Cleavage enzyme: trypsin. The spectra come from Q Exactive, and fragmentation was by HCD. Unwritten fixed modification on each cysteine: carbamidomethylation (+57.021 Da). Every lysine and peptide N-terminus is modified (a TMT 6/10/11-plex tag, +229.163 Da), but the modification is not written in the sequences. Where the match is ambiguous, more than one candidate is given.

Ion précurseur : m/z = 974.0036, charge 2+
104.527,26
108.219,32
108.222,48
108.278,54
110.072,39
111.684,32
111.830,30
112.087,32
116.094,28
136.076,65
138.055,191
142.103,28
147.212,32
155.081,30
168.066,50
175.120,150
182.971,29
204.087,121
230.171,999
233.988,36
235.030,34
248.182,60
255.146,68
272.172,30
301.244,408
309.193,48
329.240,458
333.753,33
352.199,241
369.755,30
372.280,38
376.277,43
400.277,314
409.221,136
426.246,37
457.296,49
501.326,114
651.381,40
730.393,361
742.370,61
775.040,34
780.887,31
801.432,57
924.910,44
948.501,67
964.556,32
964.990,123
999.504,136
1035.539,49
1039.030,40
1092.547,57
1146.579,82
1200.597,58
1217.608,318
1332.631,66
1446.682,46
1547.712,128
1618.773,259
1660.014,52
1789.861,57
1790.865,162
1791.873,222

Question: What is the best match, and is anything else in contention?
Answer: VATNDAFSGIGGMAGPPR
Estimated probability: 0.99

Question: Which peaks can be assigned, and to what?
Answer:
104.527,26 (n/a)
108.219,32 (n/a)
108.222,48 (n/a)
108.278,54 (n/a)
110.072,39 (n/a)
111.684,32 (n/a)
111.830,30 (n/a)
112.087,32 (imm R-NH3)
116.094,28 (n/a)
136.076,65 (n/a)
138.055,191 (n/a)
142.103,28 (n/a)
147.212,32 (n/a)
155.081,30 (int GP)
168.066,50 (n/a)
175.120,150 (y1)
182.971,29 (n/a)
204.087,121 (n/a)
230.171,999 (intact tag)
233.988,36 (n/a)
235.030,34 (n/a)
248.182,60 (n/a)
255.146,68 (y2-NH3)
272.172,30 (y2)
301.244,408 (a1)
309.193,48 (n/a)
329.240,458 (b1)
333.753,33 (n/a)
352.199,241 (y3-NH3)
369.755,30 (n/a)
372.280,38 (a2)
376.277,43 (n/a)
400.277,314 (b2)
409.221,136 (y4-NH3)
426.246,37 (y4)
457.296,49 (n/a)
501.326,114 (b3)
651.381,40 (n/a)
730.393,361 (b5)
742.370,61 (y8)
775.040,34 (n/a)
780.887,31 (n/a)
801.432,57 (b6)
924.910,44 (n/a)
948.501,67 (b7)
964.556,32 (n/a)
964.990,123 (p-H2O^2)
999.504,136 (y11)
1035.539,49 (b8)
1039.030,40 (n/a)
1092.547,57 (b9)
1146.579,82 (y12)
1200.597,58 (y13-NH3)
1217.608,318 (y13)
1332.631,66 (y14)
1446.682,46 (y15)
1547.712,128 (y16)
1618.773,259 (y17)
1660.014,52 (n/a)
1789.861,57 (n/a)
1790.865,162 (n/a)
1791.873,222 (n/a)